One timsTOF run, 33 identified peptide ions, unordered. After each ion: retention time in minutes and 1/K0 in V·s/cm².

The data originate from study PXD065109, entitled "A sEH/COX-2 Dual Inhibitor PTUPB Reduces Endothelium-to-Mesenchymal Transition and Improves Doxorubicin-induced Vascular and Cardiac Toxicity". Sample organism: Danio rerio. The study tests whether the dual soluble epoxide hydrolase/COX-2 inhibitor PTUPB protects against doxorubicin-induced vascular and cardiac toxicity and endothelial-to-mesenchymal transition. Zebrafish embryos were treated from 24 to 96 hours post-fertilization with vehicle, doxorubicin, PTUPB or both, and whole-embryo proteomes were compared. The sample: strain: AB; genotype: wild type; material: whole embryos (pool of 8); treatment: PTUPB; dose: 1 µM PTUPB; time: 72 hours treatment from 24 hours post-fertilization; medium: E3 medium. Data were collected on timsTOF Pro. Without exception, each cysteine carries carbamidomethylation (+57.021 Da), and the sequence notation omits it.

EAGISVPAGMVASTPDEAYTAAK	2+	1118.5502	56.1	1.191
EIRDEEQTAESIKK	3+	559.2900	22.3	0.770
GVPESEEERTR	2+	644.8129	18.2	0.901
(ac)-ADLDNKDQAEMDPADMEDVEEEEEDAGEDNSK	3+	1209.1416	47.9	1.037
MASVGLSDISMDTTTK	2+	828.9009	56.8	1.037
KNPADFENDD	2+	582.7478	23.4	0.825
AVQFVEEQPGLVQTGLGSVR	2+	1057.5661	61.5	1.165
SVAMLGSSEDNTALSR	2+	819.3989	52.9	1.017
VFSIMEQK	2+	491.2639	35.2	0.806
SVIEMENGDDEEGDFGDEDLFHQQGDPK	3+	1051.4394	64.0	0.983
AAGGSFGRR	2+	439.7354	15.9	0.772
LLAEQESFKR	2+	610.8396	26.4	0.911
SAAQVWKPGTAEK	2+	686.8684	25.0	0.987
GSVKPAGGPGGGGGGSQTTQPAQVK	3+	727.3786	21.2	0.866
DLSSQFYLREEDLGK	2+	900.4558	64.3	1.109
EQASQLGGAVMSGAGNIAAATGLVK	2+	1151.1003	64.7	1.218
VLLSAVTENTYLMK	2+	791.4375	67.4	1.069
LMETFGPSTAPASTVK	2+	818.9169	56.1	1.026
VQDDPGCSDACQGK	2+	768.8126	18.1	0.954
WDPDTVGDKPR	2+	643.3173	25.6	0.946
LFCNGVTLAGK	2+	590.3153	57.0	0.894
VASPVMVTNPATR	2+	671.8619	51.6	0.910
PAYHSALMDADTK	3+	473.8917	26.7	0.764
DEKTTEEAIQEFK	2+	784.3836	57.7	1.034
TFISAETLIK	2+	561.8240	67.3	0.850
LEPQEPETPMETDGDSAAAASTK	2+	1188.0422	41.3	1.200
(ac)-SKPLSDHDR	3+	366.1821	17.7	0.691
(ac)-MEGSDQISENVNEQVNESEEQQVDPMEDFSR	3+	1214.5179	49.3	1.090
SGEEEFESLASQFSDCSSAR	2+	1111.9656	58.7	1.185
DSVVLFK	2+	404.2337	36.5	0.719
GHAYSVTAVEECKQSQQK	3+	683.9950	23.1	0.887
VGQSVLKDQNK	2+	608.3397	20.1	0.911
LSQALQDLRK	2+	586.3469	27.2	0.898